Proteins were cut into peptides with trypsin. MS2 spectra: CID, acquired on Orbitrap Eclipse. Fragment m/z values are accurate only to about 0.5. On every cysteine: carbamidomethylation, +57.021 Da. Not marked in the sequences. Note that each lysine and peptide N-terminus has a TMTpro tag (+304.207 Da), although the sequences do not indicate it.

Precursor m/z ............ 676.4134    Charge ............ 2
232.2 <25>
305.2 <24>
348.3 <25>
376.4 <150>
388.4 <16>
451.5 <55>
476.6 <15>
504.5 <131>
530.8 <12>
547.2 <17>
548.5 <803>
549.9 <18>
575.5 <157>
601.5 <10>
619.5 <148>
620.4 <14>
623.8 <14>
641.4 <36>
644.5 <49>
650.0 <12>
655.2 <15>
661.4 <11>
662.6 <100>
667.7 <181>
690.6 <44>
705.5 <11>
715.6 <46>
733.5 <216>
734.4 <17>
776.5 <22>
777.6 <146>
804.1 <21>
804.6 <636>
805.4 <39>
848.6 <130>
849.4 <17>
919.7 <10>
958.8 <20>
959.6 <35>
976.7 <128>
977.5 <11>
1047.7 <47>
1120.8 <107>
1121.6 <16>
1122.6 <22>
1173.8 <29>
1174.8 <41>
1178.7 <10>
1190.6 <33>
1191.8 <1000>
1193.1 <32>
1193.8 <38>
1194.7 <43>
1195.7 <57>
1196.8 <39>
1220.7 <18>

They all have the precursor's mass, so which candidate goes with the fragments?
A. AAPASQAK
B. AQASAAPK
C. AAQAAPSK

The answer is B. Matched b and y ions stand at 4 for A, 13 for B and 5 for C.

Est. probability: 0.99
Labelled peaks: [(548.5, "y2"), (804.6, "b6"), (733.5, "b5"), (667.7, "prec-H2O(2+)"), (575.5, "b3"), (376.4, "b1"), (619.5, "y3"), (777.6, "y5"), (504.5, "b2"), (848.6, "y6"), (976.7, "y7"), (662.6, "b4"), (451.5, "y1"), (644.5, "b4-H2O"), (715.6, "b5-H2O"), (690.6, "y4"), (805.4, "b6 isotope"), (959.6, "y7-NH3"), (348.3, "a1"), (776.5, "a6"), (958.8, "y7-H2O"), (734.4, "b5 isotope"), (620.4, "y3 isotope")]